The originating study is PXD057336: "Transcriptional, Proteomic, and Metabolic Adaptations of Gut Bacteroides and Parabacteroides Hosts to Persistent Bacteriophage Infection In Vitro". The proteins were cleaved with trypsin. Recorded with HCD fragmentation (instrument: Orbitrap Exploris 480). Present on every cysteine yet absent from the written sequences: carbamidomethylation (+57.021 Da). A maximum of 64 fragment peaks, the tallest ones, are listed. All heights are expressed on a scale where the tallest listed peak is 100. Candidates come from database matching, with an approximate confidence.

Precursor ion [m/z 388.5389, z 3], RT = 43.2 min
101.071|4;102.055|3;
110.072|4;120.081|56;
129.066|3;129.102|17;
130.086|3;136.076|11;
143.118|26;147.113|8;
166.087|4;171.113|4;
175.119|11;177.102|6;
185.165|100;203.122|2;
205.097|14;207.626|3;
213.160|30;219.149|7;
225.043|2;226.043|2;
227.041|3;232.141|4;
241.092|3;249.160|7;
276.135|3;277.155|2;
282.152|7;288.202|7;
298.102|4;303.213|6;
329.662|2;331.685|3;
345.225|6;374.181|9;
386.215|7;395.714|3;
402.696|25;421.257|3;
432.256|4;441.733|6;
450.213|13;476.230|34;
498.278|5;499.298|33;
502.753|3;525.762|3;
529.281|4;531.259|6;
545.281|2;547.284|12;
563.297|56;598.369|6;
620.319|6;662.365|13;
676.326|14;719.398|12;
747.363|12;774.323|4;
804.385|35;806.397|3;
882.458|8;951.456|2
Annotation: 101.071 [GA-CO internal] | 102.055 [imm(E)] | 120.081 [imm(F)] | 129.066 [GA internal] | 175.119 [y1] | 177.102 [FG-CO internal] | 185.165 [a2] | 205.097 [FG internal] | 207.626 [y3-H2O++] | 213.160 [b2] | 276.135 [FGA internal] | 303.213 [y2] | 329.662 [y5-H2O++] | 374.181 [y6++] | 402.696 [y7++] | 432.256 [y3] | 476.230 [y8++] | 525.762 [y9++] | 547.284 [y4] | 676.326 [y5] | 747.363 [y6] | 804.385 [y7] | 951.456 [y8]
ID: LVFGAEDEKR (secure, 99%)
PTMs: none | Formula: C51H82N14O17 | Monoisotopic mass: 1162.5982 Da | Explained intensity: 54% | Bonds covered: 9 of 9 | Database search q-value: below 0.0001 | Neutral mass: 1162.595 Da